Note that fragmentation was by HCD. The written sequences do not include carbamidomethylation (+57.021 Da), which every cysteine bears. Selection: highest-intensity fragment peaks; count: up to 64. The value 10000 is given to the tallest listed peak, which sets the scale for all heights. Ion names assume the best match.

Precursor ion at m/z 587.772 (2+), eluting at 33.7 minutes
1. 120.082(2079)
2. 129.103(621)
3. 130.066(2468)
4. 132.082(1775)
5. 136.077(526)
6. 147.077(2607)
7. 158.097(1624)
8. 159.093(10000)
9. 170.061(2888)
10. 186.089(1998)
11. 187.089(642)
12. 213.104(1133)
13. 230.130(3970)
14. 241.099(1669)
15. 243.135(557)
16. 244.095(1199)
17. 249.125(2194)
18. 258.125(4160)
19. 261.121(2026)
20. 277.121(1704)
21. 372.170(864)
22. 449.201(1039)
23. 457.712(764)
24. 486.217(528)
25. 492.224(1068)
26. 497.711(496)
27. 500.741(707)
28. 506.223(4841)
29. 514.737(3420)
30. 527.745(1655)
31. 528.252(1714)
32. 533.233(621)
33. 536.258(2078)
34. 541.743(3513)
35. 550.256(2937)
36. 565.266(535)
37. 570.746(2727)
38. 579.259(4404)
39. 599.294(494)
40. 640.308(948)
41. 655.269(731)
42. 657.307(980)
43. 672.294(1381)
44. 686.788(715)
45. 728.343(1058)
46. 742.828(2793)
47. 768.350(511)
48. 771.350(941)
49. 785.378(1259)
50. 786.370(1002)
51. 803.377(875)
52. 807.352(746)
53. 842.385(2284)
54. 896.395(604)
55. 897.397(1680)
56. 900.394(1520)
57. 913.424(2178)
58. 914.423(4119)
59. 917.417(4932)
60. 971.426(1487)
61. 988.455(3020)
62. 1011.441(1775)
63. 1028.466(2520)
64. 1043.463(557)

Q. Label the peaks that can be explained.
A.
- y2 +AG, 147.077
- y3 +N, 261.121
- y6 +HLE, 640.308
- y7 +Y, 803.377
- y8 +N, 917.417
- y9 +A, 988.455
- b2 +WA, 258.125
- b3 +N, 372.170
- b5 +YH, 672.294
- b6 +L, 785.378
- b7 +E, 914.423
- b7(2+), 457.712
- b8 +N, 1028.466
- b8(2+), 514.737
- b9(2+) +A, 550.256
- y3-NH3, 244.095
- y8-NH3, 900.394
- y9-NH3, 971.426
- b5-NH3, 655.269
- b6-NH3, 768.350
- b7-NH3, 897.397
- b7-NH3(2+), 449.201
- b8-NH3, 1011.441
- b8-NH3(2+), 506.223
- b9-NH3(2+), 541.743
- a2, 230.130
- prec-NH3(2+), 579.259
- internal AN, 186.089
- internal LE, 243.135
- imm(Y), 136.077
- imm(W), 159.093

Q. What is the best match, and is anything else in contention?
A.
  WANYHLENAG: 99%

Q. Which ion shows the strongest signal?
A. Peak at m/z 159.093, assigned imm(W): the immonium ion of tryptophan.

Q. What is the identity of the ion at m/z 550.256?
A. m/z 550.256 is assigned as b9(2+), that is, the first 9 residues (WANYHLENA), charge 2+.

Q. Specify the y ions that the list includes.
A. y2, y3, y6, y7, y8 and y9.

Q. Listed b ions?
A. b2, b3, b5, b6, b7, b8 and b9.